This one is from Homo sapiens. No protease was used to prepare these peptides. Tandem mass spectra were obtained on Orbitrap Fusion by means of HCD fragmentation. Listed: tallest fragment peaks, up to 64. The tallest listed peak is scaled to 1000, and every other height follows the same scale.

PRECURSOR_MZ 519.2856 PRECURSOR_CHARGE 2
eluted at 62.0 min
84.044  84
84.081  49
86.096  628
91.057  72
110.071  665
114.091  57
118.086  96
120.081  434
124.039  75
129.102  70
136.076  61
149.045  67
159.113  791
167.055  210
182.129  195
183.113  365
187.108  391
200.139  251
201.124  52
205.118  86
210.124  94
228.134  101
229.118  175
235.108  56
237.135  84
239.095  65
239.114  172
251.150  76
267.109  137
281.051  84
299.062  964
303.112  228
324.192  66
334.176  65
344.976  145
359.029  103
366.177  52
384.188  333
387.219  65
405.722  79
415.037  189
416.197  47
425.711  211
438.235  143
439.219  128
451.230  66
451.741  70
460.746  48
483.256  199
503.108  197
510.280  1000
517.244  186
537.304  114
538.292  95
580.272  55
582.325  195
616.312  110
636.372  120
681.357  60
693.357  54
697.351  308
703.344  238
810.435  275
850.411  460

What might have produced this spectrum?
QVLDVVHEV
Match confidence: 0.99
Competing matches: none close

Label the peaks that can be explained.
84.044 immonium E-H2O, 86.096 immonium L/I, 110.071 immonium H, 118.086 y1, 200.139 a2, 210.124 b2-H2O, 228.134 b2, 229.118 y2-H2O, 237.135 internal-VH, 239.114 internal-HE-CO, 267.109 internal-HE, 324.192 b3-NH3, 366.177 y3-H2O, 384.188 y3, 387.219 b7-H2O++, 405.722 y7++, 438.235 b4-H2O, 439.219 b4-NH3, 451.230 internal-DVVH, 451.741 b8-H2O++, 460.746 b8++, 483.256 y4, 510.280 precursor-H2O++, 537.304 b5-H2O, 538.292 b5-NH3, 582.325 y5, 636.372 b6-H2O, 697.351 y6, 810.435 y7

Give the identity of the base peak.
What appears at m/z 510.280 is precursor-H2O++, namely the whole peptide after loss of water.

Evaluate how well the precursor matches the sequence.
Error +1.3 ppm vs. calculated m/z 519.2849.

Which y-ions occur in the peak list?
y1, y3, y4, y5, y6 and y7.